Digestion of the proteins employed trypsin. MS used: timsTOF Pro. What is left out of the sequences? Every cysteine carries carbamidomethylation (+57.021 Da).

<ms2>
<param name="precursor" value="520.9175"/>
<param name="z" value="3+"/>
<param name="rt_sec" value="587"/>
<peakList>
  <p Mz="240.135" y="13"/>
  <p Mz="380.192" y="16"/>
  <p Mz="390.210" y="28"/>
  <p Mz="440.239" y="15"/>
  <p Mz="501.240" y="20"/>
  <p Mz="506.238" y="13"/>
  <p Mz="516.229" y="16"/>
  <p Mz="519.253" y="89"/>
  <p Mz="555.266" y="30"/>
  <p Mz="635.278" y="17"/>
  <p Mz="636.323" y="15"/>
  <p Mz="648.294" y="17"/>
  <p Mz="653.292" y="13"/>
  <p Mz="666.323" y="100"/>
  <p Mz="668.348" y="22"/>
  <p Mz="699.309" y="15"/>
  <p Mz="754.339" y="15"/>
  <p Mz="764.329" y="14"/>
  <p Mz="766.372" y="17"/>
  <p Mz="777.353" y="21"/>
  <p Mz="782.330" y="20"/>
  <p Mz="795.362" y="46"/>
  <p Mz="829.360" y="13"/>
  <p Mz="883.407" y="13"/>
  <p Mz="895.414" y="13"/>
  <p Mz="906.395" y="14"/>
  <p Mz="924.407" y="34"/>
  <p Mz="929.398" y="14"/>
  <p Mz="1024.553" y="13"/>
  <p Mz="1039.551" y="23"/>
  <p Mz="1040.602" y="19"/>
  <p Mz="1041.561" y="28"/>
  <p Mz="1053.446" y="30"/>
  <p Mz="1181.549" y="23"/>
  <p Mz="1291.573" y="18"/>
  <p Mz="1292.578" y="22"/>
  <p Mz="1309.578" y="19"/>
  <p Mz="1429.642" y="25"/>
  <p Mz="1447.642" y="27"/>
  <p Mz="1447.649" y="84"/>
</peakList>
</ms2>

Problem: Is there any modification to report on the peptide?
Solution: No modifications to list.

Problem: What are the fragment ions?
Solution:
- y3, 390.210
- y4, 519.253
- y5, 666.323
- y6, 795.362
- y7, 924.407
- y8, 1053.446
- y9, 1181.549
- y11, 1447.642
- b3, 380.192
- b6, 766.372
- b7, 895.414
- y4-H2O, 501.240
- y6-H2O, 777.353
- y7-H2O, 906.395
- y10-H2O, 1292.578
- y11-H2O, 1429.642
- internal EKEE, 516.229

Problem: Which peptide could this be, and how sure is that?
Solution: IHEKEEEFENTR
Estimated probability: 0.99

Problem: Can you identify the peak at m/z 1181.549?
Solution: The ion observed at m/z 1181.549 is y9. It represents the last 9 residues (KEEEFENTR), charge 1+.

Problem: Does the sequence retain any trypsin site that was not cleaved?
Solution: 1 altogether: after K4.

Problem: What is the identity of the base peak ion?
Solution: That's y5 at m/z 666.323, in other words the last 5 residues (FENTR), charge 1+.

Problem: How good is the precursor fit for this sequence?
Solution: A theoretical m/z of 520.9145 puts the error at +5.8 ppm.